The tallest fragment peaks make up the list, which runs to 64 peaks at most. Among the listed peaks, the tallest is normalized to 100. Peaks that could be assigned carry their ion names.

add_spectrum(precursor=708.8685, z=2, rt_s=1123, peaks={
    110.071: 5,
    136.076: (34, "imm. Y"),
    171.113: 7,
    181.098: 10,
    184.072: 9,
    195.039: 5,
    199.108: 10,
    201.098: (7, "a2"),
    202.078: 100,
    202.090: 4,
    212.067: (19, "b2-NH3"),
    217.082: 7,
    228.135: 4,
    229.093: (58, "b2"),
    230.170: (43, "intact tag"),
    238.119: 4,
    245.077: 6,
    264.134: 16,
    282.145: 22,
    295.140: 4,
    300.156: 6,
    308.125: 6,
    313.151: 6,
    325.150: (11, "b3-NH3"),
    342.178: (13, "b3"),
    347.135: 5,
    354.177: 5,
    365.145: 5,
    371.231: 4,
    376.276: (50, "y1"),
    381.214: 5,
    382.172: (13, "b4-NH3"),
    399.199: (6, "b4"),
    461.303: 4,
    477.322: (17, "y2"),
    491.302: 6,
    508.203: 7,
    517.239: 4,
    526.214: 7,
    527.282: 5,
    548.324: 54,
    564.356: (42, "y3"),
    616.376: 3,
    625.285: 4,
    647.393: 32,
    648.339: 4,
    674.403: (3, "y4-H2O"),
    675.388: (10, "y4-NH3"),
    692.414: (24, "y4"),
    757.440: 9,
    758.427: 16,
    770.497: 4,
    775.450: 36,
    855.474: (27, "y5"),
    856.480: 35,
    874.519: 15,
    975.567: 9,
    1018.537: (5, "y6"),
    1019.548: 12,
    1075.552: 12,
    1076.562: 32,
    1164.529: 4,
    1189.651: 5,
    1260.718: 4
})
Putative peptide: NNLGYYQSTK(tmt) (confidence 99%)
Bonds covered: 8 of 9 | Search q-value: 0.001

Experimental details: The sample material stems from Chryseobacterium sp. P567. Recorded for this sample: strain: WX1; material: cells; time: 24 h; medium: doxycycline degradation medium. Digest: trypsin. These are HCD spectra acquired on Orbitrap Exploris 480.